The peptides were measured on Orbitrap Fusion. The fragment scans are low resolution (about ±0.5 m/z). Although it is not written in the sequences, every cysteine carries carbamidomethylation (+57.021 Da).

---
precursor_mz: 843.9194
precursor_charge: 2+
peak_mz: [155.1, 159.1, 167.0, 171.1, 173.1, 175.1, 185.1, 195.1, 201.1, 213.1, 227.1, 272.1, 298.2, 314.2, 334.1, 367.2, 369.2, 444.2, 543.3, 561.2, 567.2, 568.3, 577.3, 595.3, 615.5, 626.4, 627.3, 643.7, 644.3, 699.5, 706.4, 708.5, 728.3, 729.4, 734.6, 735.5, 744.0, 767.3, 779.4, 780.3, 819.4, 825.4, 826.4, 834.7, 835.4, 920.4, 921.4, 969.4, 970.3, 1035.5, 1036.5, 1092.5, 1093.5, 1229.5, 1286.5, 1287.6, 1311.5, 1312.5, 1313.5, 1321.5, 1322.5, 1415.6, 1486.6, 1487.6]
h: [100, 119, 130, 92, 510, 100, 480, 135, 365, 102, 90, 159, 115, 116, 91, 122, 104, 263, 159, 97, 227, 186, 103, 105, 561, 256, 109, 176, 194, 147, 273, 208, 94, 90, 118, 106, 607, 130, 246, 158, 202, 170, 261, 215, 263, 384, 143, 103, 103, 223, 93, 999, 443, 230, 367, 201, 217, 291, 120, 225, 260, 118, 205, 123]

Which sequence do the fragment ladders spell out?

The precursor has m/z 843.9194 and charge 2+, which gives a neutral mass of 1685.824 Da.

y ladder as read from the C-terminus, with water plus a proton (19.018) as the base:
y(n) 185.1: +166.1 = a stretch that the mass alone does not identify
y(n) 444.2: +259.1 = maybe C(+57.02) + V, or K/Q + M; order not shown
y(n) 543.3: +99.1 = V
y(n) 706.4: +163.1 = Y
y(n) 819.4: +113.0 = L/I
y(n) 920.4: +101.0 = T
y(n) 1035.5: +115.1 = D
y(n) 1092.5: +57.0 = G
y(n) 1229.5: +137.0 = H
y(n) 1286.5: +57.0 = G
y(n) 1415.6: +129.1 = E
y(n) 1486.6: +71.0 = A
Gap between the last y ion and the whole peptide (MH+): 200.2 = maybe A + E, or L/I + S, or T + V; order not shown

b ladder (N-terminus first), start = proton (1.007):
b2 201.1: +200.1 = maybe A + E, or L/I + S, or T + V; order not shown
b3 272.1: +71.0 = A
b(n) 595.3: +323.2 = maybe C(+57.02) + Y, or H + W; order not shown
b(n) 767.3: +172.0 = maybe A + T, or D + G; order not shown

Partial sequence: <200.1>AEGHGDTLYV<259.1><166.1>. L stands for leucine or isoleucine, which have the same mass.

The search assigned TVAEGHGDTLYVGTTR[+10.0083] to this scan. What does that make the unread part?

TV weighs 200.116, for the gap of 200.1.
GTT weighs 259.117, for the gap of 259.1.
R[+10.0083] weighs 166.109, for the gap of 166.1.
Total: 1685.825 Da calculated, 1685.824 Da from the precursor.

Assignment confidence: confident, 99%
Fragment matches: 167.0 [y1-H2O], 173.1 [a2], 185.1 [y1], 201.1 [b2], 272.1 [b3], 369.2 [y3-H2O], 444.2 [y4], 543.3 [y5], 567.2 [a6], 577.3 [b6-H2O], 595.3 [b6], 615.5 [y11++], 706.4 [y6], 708.5 [y13++], 744.0 [y14++], 767.3 [b8], 819.4 [y7], 834.7 [parent-H2O++], 920.4 [y8], 921.4 [y8 isotope], 1035.5 [y9], 1036.5 [y9 isotope], 1092.5 [y10], 1093.5 [y10 isotope], 1229.5 [y11], 1286.5 [y12], 1287.6 [y12 isotope], 1415.6 [y13], 1486.6 [y14], 1487.6 [y14 isotope]